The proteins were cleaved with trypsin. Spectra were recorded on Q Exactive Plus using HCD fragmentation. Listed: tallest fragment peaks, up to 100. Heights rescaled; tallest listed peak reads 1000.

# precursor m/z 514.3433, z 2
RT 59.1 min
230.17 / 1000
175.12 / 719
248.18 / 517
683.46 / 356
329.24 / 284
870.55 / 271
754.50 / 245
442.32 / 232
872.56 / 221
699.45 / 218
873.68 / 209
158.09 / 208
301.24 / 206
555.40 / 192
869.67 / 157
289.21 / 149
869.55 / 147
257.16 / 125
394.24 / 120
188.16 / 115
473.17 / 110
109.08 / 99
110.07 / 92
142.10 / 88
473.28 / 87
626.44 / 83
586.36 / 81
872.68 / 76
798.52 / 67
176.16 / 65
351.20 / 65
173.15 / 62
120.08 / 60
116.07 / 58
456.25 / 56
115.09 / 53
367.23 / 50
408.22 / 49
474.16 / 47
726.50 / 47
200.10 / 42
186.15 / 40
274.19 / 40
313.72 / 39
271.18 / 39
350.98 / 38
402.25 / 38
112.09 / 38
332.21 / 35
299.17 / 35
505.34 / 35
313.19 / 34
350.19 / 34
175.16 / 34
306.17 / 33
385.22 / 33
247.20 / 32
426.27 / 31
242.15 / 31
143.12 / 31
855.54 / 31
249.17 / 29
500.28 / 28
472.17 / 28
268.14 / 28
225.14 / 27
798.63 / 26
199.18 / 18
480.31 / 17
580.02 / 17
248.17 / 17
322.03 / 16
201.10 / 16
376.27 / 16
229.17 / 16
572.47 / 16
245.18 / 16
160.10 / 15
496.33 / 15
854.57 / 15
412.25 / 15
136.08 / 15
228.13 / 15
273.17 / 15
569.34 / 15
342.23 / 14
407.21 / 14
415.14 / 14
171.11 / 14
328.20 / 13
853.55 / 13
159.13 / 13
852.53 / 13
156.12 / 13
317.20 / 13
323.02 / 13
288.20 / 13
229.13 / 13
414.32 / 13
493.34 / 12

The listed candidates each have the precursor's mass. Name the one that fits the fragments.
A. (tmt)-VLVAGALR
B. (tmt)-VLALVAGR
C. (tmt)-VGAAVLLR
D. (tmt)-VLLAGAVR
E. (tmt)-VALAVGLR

The answer is D, (tmt)-VLLAGAVR.

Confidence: secure
Annotation: 230.17 cleaved tag; 175.12 y1; 683.46 b5; 329.24 b1; 754.50 b6; 442.32 b2; 699.45 y7; 158.09 y1-NH3; 301.24 a1; 555.40 b3; 257.16 y2-NH3; 473.28 y5; 626.44 b4; 586.36 y6; 456.25 y5-NH3; 726.50 a6; 200.10 internal AGA; 274.19 y2; 402.25 y4; 112.09 imm R-NH3; 299.17 internal AGAV; 505.34 parent-H2O++; 313.19 internal LAGA; 385.22 y4-NH3; 242.15 internal LAG; 228.13 internal GAV; 569.34 y6-NH3; 328.20 y3-NH3; 414.32 a2